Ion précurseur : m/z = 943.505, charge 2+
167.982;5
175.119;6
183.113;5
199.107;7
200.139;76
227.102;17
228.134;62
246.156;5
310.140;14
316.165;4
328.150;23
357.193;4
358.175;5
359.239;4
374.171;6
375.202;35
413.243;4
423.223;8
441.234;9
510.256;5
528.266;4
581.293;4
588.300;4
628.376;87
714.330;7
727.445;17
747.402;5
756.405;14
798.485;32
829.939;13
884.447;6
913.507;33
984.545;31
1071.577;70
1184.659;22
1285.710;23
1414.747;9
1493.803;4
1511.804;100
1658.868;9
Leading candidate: NIFPETLSADAVPATIAR
Chance of being right: 99%
Matched intensity: 94% | Cleavages seen: 14 of 17 | Order taken from the database: N1-I2, P13-T15
Assigned peaks:
167.982;5 = ?
175.119;6 = y_1
183.113;5 = ?
199.107;7 = int. PE-CO
200.139;76 = a_2
227.102;17 = int. PE
228.134;62 = b_2
246.156;5 = y_2
310.140;14 = int. PET-H2O
316.165;4 = ?
328.150;23 = int. PET
357.193;4 = b_3-H2O
358.175;5 = b_3-NH3
359.239;4 = y_3
374.171;6 = int. FPE
375.202;35 = b_3
413.243;4 = ?
423.223;8 = ?
441.234;9 = int. PETL
510.256;5 = ?
528.266;4 = int. PETLS
581.293;4 = ?
588.300;4 = ?
628.376;87 = y_6
714.330;7 = ?
727.445;17 = y_7
747.402;5 = y_15-H2O^2
756.405;14 = y_15^2
798.485;32 = y_8
829.939;13 = y_16^2
884.447;6 = b_8-H2O
913.507;33 = y_9
984.545;31 = y_10
1071.577;70 = y_11
1184.659;22 = y_12
1285.710;23 = y_13
1414.747;9 = y_14
1493.803;4 = y_15-H2O
1511.804;100 = y_15
1658.868;9 = y_16

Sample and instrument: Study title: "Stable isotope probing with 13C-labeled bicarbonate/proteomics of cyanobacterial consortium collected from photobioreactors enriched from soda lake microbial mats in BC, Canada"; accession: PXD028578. The specimen is from Phormidium sp. OSCR. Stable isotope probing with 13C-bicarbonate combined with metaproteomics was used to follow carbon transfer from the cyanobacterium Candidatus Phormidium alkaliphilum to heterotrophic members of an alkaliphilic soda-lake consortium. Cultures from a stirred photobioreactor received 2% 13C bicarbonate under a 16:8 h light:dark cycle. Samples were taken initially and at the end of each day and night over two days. Recorded for this sample: material: cell pellet; treatment: 13C-bicarbonate (2% 13C); setting: stirred photobioreactor, 16:8 h light:dark. Cleaved with trypsin. Run on Q Exactive, fragmented with HCD.